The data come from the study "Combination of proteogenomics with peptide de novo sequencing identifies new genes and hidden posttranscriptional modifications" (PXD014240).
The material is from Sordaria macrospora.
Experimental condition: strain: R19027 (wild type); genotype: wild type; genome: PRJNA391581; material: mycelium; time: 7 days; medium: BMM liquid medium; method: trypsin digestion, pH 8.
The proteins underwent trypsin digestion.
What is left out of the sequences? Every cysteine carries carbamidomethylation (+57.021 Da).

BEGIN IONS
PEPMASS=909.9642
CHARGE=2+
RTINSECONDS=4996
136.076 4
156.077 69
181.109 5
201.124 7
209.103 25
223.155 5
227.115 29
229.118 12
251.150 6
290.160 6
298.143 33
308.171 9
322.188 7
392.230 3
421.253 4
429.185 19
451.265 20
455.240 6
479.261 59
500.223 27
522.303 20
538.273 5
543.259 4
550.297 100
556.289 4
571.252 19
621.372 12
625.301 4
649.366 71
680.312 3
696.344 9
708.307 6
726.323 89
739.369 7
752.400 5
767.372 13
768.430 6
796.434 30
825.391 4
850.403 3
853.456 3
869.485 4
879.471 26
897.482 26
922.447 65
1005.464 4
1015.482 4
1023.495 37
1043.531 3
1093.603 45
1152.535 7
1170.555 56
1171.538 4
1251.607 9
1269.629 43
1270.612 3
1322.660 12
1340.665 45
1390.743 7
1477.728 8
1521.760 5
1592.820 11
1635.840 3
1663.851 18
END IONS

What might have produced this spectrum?
* DLLHAVFTPVPEAMAAH (prob. 99%)

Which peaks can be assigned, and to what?
156.08 is y1, 201.12 is a2, 209.10 is y2-H2O, 223.16 is LH-CO internal, 227.12 is y2, 229.12 is b2, 251.15 is LH internal, 308.17 is HAV internal, 322.19 is LHA internal, 421.25 is LHAV internal, 451.27 is a4, 455.24 is HAVF internal, 479.26 is b4, 522.30 is a5, 550.30 is b5, 571.25 is PEAMAA internal, 621.37 is a6, 625.30 is PVPEAM internal, 649.37 is b6, 708.31 is y7-H2O, 726.32 is y7, 739.37 is y14 2+, 796.43 is b7, 825.39 is y8, 869.49 is a8, 879.47 is b8-H2O, 897.48 is b8, 922.45 is y9, 1023.50 is y10, 1093.60 is b10, 1170.56 is y11, 1269.63 is y12, 1322.66 is y13-H2O, 1340.67 is y13, 1390.74 is b13, 1477.73 is y14, 1592.82 is b15, 1663.85 is b16

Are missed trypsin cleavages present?
Zero missed sites.

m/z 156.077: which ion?
Identity of m/z 156.077: y1 - the last residue (H), charge 1+.

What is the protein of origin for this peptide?
V-type proton ATPase subunit G (SMACR_08677, A0A8S8ZHG3), residues 155 to 171.